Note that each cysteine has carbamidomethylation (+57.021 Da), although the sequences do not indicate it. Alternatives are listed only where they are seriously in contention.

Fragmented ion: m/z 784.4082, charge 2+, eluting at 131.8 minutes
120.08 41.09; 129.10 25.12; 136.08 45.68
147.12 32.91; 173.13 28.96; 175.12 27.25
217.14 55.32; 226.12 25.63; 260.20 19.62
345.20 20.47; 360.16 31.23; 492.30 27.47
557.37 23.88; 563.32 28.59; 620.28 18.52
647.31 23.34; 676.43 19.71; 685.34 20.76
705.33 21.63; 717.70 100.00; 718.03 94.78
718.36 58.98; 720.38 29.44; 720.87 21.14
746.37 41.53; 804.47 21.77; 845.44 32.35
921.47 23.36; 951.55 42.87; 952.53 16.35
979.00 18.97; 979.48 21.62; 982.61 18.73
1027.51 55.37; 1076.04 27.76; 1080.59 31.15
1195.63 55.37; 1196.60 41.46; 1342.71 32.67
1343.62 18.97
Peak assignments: 120.08 -> immonium F, 129.10 -> y1-H2O, 147.12 -> y1, 226.12 -> b3, 260.20 -> y2, 492.30 -> y4, 563.32 -> y5, 720.38 -> y12++, 804.47 -> y7, 951.55 -> y8, 1080.59 -> y9, 1195.63 -> y10, 1342.71 -> y11
Interpretation: AGPFDEFQIATMLK, firm, 99%
Mods: none; Mass error: +17.0 ppm; Bond coverage: 10 of 13; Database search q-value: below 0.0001; Source protein: Serine/threonine-protein kinase 26 (STK26, Q9P289); Protein's organism: Homo sapiens; Precursor neutral mass: 1566.802 Da

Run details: The sample is from Homo sapiens. Protease for the digest: trypsin. The spectra come from Q Exactive, and fragmentation was by HCD.